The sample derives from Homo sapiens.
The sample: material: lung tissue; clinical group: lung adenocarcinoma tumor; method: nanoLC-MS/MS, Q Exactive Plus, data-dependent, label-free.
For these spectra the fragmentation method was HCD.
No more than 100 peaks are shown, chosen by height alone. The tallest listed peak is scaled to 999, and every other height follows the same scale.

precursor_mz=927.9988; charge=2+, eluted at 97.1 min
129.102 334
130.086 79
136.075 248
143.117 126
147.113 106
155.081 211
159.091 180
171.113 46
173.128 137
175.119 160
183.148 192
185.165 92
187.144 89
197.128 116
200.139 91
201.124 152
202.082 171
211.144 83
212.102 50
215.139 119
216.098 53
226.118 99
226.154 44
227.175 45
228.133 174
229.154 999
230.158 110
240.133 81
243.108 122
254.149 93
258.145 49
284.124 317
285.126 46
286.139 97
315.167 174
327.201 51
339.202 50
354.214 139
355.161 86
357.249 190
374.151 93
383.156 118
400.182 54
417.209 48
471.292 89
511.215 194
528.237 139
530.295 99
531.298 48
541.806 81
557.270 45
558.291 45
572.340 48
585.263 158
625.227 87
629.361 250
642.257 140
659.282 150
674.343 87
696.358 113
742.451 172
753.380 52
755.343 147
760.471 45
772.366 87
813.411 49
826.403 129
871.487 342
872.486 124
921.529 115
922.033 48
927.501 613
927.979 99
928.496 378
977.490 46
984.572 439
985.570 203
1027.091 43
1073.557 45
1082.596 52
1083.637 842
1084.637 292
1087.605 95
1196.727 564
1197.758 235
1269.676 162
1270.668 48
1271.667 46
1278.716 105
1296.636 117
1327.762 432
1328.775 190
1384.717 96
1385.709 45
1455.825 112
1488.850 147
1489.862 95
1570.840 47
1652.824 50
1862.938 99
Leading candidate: N[Deamidated]GLNQMIVIELGTNPLK 0.95
PTMs: deamidation on N1
Formula: C81H139N21O26S
Theoretical neutral mass: 1853.9921 Da
Source protein: Decorin (DCN, P07585)
Position in protein: 171-187
Neutral mass: 1853.983 Da
Peak identities: y1-H2O (129.102), y1-NH3 (130.086), y1 (147.113), a3 (258.145), b3 (286.139), y3 (357.249), internal-NQM (374.151), b4-NH3 (383.156), b4 (400.182), y4 (471.292), b5-NH3 (511.215), b5 (528.237), y5 (572.340), y6 (629.361), b6-NH3 (642.257), b6 (659.282), y7 (742.451), b7-NH3 (755.343), b7 (772.366), y8 (871.487), y8+i (872.486), y9 (984.572), y9+i (985.570), y10 (1083.637), y10+i (1084.637), y11 (1196.727), y12 (1327.762), y12+i (1328.775), b13 (1384.717), b13+i (1385.709), y13 (1455.825)